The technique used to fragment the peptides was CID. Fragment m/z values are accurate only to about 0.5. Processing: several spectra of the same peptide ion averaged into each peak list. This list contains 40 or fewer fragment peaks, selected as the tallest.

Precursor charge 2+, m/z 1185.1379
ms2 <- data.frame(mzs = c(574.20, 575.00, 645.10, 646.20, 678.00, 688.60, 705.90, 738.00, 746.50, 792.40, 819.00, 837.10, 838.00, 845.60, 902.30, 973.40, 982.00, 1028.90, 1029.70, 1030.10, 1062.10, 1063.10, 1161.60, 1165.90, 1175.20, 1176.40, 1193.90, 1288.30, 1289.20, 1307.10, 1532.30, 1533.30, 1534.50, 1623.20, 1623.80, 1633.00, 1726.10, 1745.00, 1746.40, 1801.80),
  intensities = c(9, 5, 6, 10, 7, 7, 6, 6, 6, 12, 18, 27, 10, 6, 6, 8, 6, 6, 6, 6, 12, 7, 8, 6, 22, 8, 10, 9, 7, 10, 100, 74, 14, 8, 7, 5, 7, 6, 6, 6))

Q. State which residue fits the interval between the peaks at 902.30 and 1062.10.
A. The separation is 159.80, consistent with cysteine (C) with carbamidomethylation at residue mass 160.03.

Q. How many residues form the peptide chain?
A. It has 22 residues.

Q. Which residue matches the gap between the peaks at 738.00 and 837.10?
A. Subtraction gives 99.10, which matches the residue mass of valine (V) (99.07).

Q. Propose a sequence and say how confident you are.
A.
1) FYLISGGVPFIIC[+57.0215]GVTAATNIR, confident

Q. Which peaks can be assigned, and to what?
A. 574.20 = y5; 645.10 = y6; 902.30 = y9; 1062.10 = y10; 1175.20 = y11; 1288.30 = y12; 973.40 = y19^2; 1030.10 = y20^2; 738.00 = b7; 837.10 = b8; 1623.80 = b15; 819.00 = b8-H2O; 838.00 = b8+i; 1063.10 = y10+i; 1289.20 = y12+i

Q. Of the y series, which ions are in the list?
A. y5, y6, y9, y10, y11, y12, y19 and y20.

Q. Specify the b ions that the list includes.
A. b7, b8 and b15.